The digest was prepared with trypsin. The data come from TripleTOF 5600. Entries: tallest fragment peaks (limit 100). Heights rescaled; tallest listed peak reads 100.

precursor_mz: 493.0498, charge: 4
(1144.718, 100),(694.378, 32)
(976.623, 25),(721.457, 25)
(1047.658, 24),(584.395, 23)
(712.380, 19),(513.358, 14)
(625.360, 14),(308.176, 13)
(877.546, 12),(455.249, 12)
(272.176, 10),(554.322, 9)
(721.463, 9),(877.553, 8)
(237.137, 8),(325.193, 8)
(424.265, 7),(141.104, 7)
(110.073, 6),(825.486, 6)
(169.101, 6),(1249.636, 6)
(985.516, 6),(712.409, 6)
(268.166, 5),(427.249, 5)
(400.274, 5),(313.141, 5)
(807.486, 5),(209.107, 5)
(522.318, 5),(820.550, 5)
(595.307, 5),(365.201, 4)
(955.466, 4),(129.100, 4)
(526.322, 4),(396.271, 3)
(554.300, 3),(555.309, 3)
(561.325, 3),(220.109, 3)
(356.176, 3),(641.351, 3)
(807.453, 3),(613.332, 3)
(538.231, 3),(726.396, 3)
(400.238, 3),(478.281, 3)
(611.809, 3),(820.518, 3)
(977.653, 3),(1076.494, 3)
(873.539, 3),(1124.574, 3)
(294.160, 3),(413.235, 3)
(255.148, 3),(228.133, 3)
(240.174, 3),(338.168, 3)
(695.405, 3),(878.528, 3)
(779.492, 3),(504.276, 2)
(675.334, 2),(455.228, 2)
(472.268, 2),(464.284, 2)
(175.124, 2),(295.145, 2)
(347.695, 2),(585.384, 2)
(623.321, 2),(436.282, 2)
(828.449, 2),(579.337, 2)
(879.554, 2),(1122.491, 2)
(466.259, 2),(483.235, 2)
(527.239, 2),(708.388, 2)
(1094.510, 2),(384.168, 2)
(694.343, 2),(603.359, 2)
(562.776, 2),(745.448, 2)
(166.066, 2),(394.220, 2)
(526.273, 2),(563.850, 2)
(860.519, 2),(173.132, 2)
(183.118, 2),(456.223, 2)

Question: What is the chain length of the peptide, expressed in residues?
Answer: 19 residues long.

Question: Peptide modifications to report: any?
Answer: The answer is no.

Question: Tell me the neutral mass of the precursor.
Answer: 1968.170 Da, found by subtracting 1.00728 from the m/z and multiplying the difference by 4.

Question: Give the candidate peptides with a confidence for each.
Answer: VHAFVASLPAVGVHALKPR (almost certain, 99%)

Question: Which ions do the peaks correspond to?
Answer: 110.07 imm H, 175.12 y1, 237.14 b2, 255.15 y2-17, 272.18 y2, 294.16 GVH internal, 308.18 b3, 325.19 PAVG internal, 347.70 b7-18^2, 356.18 HAF internal, 365.20 GVHA internal, 400.27 y3, 413.24 b8^2, 424.27 PAVGV internal, 427.25 a4, 455.25 b4, 513.36 y4, 526.32 a5, 554.32 b5, 561.33 PAVGVH internal, 584.40 y5, 625.36 b6, 694.38 b7-18, 712.38 b7, 721.46 y6, 807.45 b8-18, 820.52 y7, 825.49 b8, 860.52 y8-17, 877.55 y8, 976.62 y9, 1047.66 y10, 1144.72 y11